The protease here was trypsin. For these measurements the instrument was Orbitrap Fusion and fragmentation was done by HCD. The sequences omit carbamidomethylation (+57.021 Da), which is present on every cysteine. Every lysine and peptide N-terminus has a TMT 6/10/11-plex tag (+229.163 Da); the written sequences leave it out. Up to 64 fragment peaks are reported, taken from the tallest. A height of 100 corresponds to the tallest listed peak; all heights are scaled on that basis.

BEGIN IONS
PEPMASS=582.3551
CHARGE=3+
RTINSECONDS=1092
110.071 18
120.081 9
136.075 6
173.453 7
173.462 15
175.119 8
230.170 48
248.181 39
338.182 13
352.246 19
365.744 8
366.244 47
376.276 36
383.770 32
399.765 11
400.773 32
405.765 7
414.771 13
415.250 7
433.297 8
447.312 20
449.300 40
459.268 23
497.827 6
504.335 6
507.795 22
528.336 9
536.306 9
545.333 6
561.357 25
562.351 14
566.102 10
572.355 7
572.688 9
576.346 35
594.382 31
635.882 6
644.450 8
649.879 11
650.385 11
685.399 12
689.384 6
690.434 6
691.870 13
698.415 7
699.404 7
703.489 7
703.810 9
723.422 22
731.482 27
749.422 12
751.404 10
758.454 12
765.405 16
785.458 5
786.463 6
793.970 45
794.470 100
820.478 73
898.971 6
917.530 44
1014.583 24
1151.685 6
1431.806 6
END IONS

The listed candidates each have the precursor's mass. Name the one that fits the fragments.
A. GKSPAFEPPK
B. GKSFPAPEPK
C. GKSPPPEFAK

(C)

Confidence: firm
Fragment ions:
y1 376.276
y2 447.312
y3 594.382
y4 723.422
y5 820.478
y6 917.530
y6++ 459.268
y7 1014.583
y7++ 507.795
b2 644.450
b3 731.482
b3++ 366.244
b4++ 414.771
b7 1151.685
b7++ 576.346
b8++ 649.879
b9++ 685.399
b4-H2O++ 405.765
a3 703.489
Imm-F 120.081
tag ion 230.170
b8++ iso1 650.385